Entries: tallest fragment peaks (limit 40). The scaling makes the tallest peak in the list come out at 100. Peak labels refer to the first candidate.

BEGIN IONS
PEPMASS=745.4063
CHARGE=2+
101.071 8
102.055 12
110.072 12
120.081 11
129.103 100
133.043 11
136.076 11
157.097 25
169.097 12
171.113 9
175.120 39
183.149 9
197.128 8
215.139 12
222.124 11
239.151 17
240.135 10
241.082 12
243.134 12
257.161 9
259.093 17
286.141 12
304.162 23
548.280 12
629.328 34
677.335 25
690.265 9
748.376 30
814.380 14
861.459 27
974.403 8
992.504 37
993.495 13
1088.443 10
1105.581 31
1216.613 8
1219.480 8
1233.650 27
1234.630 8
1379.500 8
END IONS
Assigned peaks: Q immonium = 101.071, C(cam) immonium = 133.043, y1 = 175.120, b2-H2O = 239.151, b2-NH3 = 240.135, b2 = 257.161, y5 = 677.335, y6 = 748.376, y7 = 861.459, y8 = 992.504, y9 = 1105.581, y10-NH3 = 1216.613, y10 = 1233.650
Putative IDs:
  KQQLMLATQLC[+57.0215]R | almost certain, 99%
Calculated mass: 1488.7905 Da
Precursor mass error: +5.1 ppm
Explained intensity: 39%
Bonds covered: 7 of 11
From protein: T-complex protein 1 subunit epsilon (NCU03980, Q7RXK1)
Organism: Neurospora crassa
Precursor neutral mass: 1488.798 Da
Order taken from the database: K1-Q2, T8-C11

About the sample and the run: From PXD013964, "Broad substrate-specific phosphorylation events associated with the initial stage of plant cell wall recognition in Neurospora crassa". The sample was obtained from Neurospora crassa. Recorded for this sample: strain: FGSC 2489; genotype: wild type; medium: Vogel's salts, pre-grown on 2% sucrose; treatment: D-xylose; dose: 2 mM; time: 2 minute. Digest: trypsin. Instrument | Q Exactive.